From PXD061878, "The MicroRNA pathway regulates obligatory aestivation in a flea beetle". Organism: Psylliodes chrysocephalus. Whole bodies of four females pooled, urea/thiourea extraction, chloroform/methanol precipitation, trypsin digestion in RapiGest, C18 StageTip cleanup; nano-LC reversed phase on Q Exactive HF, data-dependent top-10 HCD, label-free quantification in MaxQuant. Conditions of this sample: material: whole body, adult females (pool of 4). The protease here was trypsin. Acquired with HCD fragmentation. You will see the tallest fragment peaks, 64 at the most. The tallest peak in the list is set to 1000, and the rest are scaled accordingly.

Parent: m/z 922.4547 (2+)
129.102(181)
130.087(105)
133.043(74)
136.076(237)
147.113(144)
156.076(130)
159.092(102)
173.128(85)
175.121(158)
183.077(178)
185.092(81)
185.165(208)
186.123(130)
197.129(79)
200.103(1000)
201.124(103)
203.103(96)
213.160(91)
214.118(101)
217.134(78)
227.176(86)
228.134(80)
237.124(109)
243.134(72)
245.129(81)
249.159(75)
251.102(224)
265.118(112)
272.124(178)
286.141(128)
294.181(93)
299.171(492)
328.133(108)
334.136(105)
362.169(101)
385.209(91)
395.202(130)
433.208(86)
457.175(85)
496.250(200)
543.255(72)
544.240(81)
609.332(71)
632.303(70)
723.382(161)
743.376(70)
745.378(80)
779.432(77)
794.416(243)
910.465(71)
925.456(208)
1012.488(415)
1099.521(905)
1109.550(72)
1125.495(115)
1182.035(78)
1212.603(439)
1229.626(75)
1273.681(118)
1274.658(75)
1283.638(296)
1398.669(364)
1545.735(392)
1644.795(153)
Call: AQVFDALSSMANITGYR [confident, 99%]
Modifications: none | Chemical formula: C80H126N22O26S | Precursor mass error: +0.8 ppm | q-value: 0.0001 | Measured neutral mass: 1842.895 Da | Order not fixed by the main ion series: A1-Q2, G15-Y16
Explained peaks: 175.12 y(1), 395.20 y(3), 496.25 y(4), 609.33 y(5), 723.38 y(6), 794.42 y(7), 925.46 y(8), 1012.49 y(9), 1099.52 y(10), 1212.60 y(11), 1283.64 y(12), 1398.67 y(13), 1545.74 y(14), 1644.80 y(15), 200.10 b(2), 299.17 b(3), 632.30 b(6), 183.08 b(2)-NH3, 543.26 b(5)-H2O, 544.24 b(5)-NH3, 173.13 int(LS-CO), 201.12 int(LS), 228.13 int(QV), 362.17 int(VFD), 433.21 int(VFDA), 136.08 Y immonium